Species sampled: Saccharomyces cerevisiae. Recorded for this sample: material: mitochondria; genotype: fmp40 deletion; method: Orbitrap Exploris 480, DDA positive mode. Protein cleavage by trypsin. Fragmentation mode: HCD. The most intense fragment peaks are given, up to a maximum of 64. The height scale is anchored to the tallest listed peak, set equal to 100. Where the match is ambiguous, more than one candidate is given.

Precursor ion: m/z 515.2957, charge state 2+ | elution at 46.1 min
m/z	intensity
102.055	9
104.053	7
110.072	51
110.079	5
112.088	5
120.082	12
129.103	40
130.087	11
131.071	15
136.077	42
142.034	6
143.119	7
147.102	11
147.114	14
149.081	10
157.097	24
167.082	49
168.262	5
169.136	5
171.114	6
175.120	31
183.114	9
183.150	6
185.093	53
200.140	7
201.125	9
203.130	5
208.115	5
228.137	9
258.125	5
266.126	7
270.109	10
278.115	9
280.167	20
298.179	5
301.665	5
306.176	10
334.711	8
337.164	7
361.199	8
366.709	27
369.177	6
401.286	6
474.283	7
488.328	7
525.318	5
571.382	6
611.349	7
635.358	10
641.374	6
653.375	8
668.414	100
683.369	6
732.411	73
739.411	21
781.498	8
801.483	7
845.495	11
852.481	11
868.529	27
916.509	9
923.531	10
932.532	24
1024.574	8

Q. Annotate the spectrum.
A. Imm-M at 104.053; Imm-R-NH3 at 112.088; a2 at 157.097; b2-H2O at 167.082; y1 at 175.120; b2 at 185.093; b3-H2O at 280.167; b3 at 298.179; y6-CH4SO^2 at 334.711; y6^2 at 366.709; y3 at 401.286; y5 at 635.358; y6-CH4SO at 668.414; y6 at 732.411; y7-CH4SO at 781.498; y7 at 845.495; y8-CH4SO at 868.529; y8 at 932.532

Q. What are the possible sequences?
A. PSLPM(ox)SLLR
Certainty: near certain, 99%
Also possible: none in contention

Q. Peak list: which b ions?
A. b2 and b3.